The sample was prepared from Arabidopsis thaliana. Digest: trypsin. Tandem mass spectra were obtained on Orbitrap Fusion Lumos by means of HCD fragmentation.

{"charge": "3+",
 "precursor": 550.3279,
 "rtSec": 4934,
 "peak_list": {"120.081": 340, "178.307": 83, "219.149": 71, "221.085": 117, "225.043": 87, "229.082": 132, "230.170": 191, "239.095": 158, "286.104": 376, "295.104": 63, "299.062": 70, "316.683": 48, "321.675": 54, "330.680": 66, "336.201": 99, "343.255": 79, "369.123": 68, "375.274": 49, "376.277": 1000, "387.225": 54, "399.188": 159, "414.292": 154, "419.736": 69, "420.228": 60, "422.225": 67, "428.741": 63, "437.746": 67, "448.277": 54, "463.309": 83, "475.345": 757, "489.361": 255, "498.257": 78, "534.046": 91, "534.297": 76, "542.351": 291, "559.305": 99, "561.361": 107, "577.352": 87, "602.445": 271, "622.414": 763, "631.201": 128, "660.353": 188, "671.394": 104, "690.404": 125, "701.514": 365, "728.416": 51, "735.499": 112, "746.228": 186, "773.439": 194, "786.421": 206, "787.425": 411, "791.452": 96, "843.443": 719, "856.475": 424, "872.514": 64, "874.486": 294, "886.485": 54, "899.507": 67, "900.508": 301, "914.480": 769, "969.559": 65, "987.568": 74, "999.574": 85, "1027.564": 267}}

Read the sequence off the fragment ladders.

Precursor m/z 550.3279, charge 3+, neutral mass 1647.962 Da.

Beginning at water plus a proton (19.018), read the y ions from the C-terminus:
y1 376.277: +357.259 = K(+229.16)
y2 475.345: +99.068 = V
y3 622.414: +147.069 = F
y4 735.499: +113.085 = L/I
Last y ion to whole peptide (MH+): 913.47 = an unread stretch

b ions, from the N-terminus, starting at a proton (1.007):
b1 343.255: +342.248 = L/I with the terminal +229.16
b2 414.292: +71.037 = A
b3 542.351: +128.059 = Q
b4 671.394: +129.043 = E
b5 728.416: +57.022 = G
b6 843.443: +115.027 = D
b7 914.480: +71.037 = A
b8 1027.564: +113.084 = L/I
Subtract the last b ion from the whole peptide (MH+, less water): 603.39 = an unread stretch

[TMT6plex]-LAQEGDALFVK[TMT6plex], calculated mass 1647.960 Da, is the peptide that was matched. The steps do not tell L from I, so the letters chosen there are not shown by the ladders.

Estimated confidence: 99%
Peak assignments: 376.277: y_1, 914.480: b_7, 622.414: y_3, 475.345: y_2, 843.443: b_6, 120.081: imm. F, 542.351: b_3, 1027.564: b_8, 230.170: cleaved tag, 414.292: b_2, 735.499: y_4, 671.394: b_4, 999.574: a_8, 343.255: b_1, 886.485: a_7, 728.416: b_5